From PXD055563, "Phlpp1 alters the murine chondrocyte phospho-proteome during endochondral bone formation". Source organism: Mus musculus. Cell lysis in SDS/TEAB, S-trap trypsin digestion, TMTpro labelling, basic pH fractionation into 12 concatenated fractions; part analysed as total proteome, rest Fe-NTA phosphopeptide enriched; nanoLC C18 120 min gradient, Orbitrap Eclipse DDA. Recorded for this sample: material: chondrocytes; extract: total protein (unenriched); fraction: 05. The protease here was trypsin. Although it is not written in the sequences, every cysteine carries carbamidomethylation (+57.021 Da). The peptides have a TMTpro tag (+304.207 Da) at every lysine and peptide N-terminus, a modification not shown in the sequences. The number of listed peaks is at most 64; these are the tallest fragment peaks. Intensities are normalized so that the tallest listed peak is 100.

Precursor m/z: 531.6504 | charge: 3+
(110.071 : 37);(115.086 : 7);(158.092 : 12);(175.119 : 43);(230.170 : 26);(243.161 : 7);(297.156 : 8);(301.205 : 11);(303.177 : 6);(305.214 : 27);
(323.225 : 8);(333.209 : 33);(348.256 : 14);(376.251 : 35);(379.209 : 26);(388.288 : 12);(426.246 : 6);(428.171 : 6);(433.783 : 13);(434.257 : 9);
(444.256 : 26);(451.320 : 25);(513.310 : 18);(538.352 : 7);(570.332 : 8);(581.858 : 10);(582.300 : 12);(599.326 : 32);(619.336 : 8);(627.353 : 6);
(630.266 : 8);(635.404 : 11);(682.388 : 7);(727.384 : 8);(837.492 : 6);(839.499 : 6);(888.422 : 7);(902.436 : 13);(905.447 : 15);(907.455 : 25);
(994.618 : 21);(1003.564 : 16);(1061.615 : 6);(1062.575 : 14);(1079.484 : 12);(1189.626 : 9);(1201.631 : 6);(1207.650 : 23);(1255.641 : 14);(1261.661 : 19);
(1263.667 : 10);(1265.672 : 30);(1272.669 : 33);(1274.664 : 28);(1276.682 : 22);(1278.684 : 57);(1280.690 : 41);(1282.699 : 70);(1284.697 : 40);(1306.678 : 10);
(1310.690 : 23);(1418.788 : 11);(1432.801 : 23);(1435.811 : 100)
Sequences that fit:
1) EKQPAQQR [0.90]
Molecular formula: C56[13C]14H119N17[15N]4O20
Monoisotopic mass: 1591.9291 Da
Matched intensity: 16%
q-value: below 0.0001
Source protein: ER degradation-enhancing alpha-mannosidase-like protein 2 (Edem2, Q8BJT9)
Location: 544-551
Residues the ladder does not order: P4-A5
Peak identities: y1-NH3 = 158.09; y1 = 175.12; y2 = 303.18; tag ion = 305.21; b2++ = 433.78; b1 = 434.26; b5++ = 581.86; y5-NH3 = 582.30; y5 = 599.33; y6 = 727.38; b3 = 994.62